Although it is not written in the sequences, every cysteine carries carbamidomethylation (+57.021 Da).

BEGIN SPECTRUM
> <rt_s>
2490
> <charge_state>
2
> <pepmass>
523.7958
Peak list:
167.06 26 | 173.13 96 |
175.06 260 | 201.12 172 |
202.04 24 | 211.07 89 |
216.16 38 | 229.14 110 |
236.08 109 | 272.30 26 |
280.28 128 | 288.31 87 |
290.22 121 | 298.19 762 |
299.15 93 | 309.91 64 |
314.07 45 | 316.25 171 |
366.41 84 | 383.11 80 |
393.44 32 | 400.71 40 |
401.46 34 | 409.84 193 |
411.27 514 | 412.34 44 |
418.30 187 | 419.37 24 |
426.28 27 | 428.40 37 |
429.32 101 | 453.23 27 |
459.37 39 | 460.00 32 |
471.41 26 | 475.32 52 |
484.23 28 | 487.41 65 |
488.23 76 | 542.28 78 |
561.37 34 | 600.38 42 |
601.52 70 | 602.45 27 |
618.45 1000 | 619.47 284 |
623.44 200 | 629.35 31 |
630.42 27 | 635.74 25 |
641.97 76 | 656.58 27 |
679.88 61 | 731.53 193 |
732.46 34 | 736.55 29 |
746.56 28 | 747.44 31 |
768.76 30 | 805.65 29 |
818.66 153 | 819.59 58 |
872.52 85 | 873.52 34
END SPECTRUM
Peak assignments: 175.06 (y1), 290.22 (y2), 418.30 (y3), 618.45 (y5), 731.53 (y6), 366.41 (y6++), 316.25 (b3), 429.32 (b4), 629.35 (b6), 872.52 (b8), 488.23 (y4-NH3), 600.38 (y5-H2O), 298.19 (b3-H2O), 411.27 (b4-H2O), 288.31 (a3), 412.34 (b4-H2O iso1), 419.37 (y3 iso1), 619.47 (y5 iso1), 732.46 (y6 iso1), 873.52 (b8 iso1)
Peptide call: LTTLLSQDR
Confidence in the match: 0.99
Competing matches: nothing close
PTMs: none; Chemical formula: C44H79N13O16; Error: +0.3 ppm; Bond coverage: 5 of 8; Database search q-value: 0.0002; Precursor neutral mass: 1045.577 Da

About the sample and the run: The origin of the sample is Sus scrofa domesticus. Sample conditions: strain: Pietrain; material: epididymal spermatozoa; health: mature fertile; fraction: gel band 15; extract: SDS extraction, SDS-PAGE in-gel tryptic digest. Enzyme: trypsin. The instrument was LTQ Orbitrap Velos, and the fragmentation method was CID. MS2 resolution: low (0.5 m/z tolerance).